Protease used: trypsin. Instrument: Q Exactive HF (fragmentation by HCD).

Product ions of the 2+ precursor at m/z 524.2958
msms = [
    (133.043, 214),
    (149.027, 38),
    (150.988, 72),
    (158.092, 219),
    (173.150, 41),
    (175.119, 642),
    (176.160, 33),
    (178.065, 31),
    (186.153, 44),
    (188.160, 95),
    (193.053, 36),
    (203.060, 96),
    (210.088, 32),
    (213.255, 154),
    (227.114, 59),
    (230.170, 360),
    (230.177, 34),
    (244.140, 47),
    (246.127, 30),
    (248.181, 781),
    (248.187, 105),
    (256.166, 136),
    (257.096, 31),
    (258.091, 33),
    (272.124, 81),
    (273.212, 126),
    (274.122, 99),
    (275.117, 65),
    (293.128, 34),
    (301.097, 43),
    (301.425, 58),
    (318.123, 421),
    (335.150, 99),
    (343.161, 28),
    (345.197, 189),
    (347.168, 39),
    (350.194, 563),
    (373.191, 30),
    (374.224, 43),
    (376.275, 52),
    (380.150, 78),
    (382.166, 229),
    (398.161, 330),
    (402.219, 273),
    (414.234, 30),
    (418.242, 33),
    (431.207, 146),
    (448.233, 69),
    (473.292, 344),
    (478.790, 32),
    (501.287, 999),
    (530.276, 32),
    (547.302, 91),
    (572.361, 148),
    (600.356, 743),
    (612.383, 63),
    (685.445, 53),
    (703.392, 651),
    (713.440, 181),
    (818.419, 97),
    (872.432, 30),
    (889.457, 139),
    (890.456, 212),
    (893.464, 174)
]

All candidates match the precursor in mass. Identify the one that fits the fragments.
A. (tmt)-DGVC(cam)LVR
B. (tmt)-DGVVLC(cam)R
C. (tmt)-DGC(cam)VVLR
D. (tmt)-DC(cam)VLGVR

B
b and y ions matched in the spectrum: 6 for A, 10 for B, 4 for C and 3 for D.

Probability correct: 99%
Assignments: imm C(cam) = 133.04, y1-NH3 = 158.09, y1 = 175.12, tag ion = 230.17, int LC(cam)-CO = 246.13, int GVV = 256.17, int LC(cam) = 274.12, y2-NH3 = 318.12, y2 = 335.15, b1 = 345.20, int VLC(cam) = 373.19, a2 = 374.22, b2 = 402.22, y3-NH3 = 431.21, y3 = 448.23, a3 = 473.29, b3 = 501.29, y4-NH3 = 530.28, y4 = 547.30, a4 = 572.36, b4 = 600.36, a5 = 685.45, y6 = 703.39, b5 = 713.44